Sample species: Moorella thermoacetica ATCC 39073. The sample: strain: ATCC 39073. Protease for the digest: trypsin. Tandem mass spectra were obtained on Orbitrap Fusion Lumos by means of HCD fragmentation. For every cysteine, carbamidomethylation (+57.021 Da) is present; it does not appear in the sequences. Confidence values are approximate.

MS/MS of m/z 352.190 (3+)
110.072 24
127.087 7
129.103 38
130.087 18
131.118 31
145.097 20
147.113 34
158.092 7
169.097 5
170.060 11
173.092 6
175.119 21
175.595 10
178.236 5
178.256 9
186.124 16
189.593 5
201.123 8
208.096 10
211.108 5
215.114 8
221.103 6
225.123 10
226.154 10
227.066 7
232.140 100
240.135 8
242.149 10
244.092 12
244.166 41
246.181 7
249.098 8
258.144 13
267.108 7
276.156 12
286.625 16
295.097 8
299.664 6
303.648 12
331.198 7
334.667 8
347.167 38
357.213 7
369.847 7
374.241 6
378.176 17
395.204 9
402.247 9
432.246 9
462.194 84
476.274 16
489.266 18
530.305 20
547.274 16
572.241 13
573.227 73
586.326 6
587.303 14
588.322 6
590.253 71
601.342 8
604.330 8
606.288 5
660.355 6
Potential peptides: {"KEHIDTSPK": "confident"}
Modified residues: none | Molecular formula: C45H75N13O16 | Intensity explained: 25% | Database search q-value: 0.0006 | Measured neutral mass: 1053.548 Da | Cleavage: one end was not made by the enzyme
Peak labels: 244.17: y2 | 129.10: y1-H2O | 147.11: y1 | 110.07: imm(H) | 130.09: y1-NH3 | 378.18: b3-NH3 | 547.27: y5 | 258.14: b2 | 303.65: b5-NH3 2+ | 226.15: y2-H2O | 395.20: b3 | 432.25: y4 | 240.14: b2-H2O | 331.20: y3 | 660.36: y6 | 189.59: b3-NH3 2+ | 606.29: b5-NH3